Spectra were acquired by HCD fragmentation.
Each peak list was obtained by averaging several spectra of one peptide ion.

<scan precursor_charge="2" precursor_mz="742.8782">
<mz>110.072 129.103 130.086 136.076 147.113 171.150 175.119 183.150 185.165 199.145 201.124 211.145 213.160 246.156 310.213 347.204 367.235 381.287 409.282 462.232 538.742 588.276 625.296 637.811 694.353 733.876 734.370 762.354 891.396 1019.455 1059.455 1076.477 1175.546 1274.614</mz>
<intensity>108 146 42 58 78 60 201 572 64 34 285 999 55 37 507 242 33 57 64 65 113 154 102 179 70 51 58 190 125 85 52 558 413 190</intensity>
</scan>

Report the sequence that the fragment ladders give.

Precursor at m/z 742.8782 and 2+, hence neutral mass 1483.742 Da.

y ions, from the C-terminus, starting at water plus a proton (19.018):
y1 175.119: +156.101 = R
y2 246.156: +71.037 = A
y3 347.204: +101.048 = T
y4 462.232: +115.028 = D
y5 625.296: +163.064 = Y
y6 762.354: +137.058 = H
y7 891.396: +129.042 = E
y8 1019.455: +128.059 = Q
y9 1076.477: +57.022 = G
y10 1175.546: +99.069 = V
y11 1274.614: +99.068 = V
The gap from the last y ion to the whole peptide (MH+) is 210.14, which corresponds to possibly L/I + P (order not shown)

b series, reading in from the N-terminus, initial value a proton (1.007):
b2 211.145: +210.138 = possibly L/I + P (order not shown)
b3 310.213: +99.068 = V
b4 409.282: +99.069 = V

Partial sequence: {210.138}VVGQEHYDTAR.

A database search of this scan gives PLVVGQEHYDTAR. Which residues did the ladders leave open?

210.138 = PL (calculated 210.137)
Peptide mass: 1483.742 Da (calculated).

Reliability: very strong
Ions assigned: 211.145: b2; 183.150: a2; 1076.477: y9; 310.213: b3; 1175.546: y10; 347.204: y3; 175.119: y1; 1274.614: y11; 762.354: y6; 637.811: y11²⁺; 588.276: y10²⁺; 891.396: y7; 538.742: y9²⁺; 110.072: imm. H; 625.296: y5; 1019.455: y8; 694.353: y12²⁺; 462.232: y4; 185.165: int(LV-CO); 409.282: b4; 171.150: int(VV-CO); 734.370: parent-NH3²⁺; 136.076: imm. Y; 381.287: a4; 213.160: int(LV); 1059.455: y9-NH3; 733.876: parent-H2O²⁺; 246.156: y2; 199.145: int(VV)